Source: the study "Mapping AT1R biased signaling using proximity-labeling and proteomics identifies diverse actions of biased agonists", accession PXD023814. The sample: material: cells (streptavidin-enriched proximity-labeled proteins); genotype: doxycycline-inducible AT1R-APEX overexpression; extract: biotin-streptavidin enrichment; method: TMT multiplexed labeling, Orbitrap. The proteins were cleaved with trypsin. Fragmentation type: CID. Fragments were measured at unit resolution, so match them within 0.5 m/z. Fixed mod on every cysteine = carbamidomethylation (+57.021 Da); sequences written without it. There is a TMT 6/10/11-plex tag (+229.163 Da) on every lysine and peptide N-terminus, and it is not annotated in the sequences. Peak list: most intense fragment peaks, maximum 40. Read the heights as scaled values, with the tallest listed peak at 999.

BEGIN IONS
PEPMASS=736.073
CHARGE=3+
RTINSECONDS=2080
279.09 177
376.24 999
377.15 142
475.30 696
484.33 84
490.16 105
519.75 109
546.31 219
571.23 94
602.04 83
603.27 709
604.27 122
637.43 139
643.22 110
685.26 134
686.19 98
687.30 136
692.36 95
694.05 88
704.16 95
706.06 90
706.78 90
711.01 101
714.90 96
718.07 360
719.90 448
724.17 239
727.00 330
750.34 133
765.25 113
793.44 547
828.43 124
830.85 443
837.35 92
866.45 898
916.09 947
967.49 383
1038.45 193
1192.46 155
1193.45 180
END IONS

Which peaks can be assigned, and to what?
376.24,y1 +K
475.30,y2 +V
546.31,y3 +A
603.27,y4 +G
750.34,y5 +F
837.35,y6 +S
571.23,b3 +VLE
967.49,b7
1038.45,b8 +A
519.75,b8^2
685.26,b11^2 +SDE
830.85,b14^2 +SFG
866.45,b15^2 +A
916.09,b16^2 +V
719.90,b12-18^2
793.44,b13-18^2
377.15,y1 M+1
604.27,y4 M+1

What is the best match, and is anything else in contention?
VLEDPAIASDESFGAVK
Probability: 0.99

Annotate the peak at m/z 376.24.
The ion y1 gives the peak at m/z 376.24; it corresponds to the last residue (K), charge 1+.

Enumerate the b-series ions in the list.
b3, b7, b8, b11, b14, b15 and b16.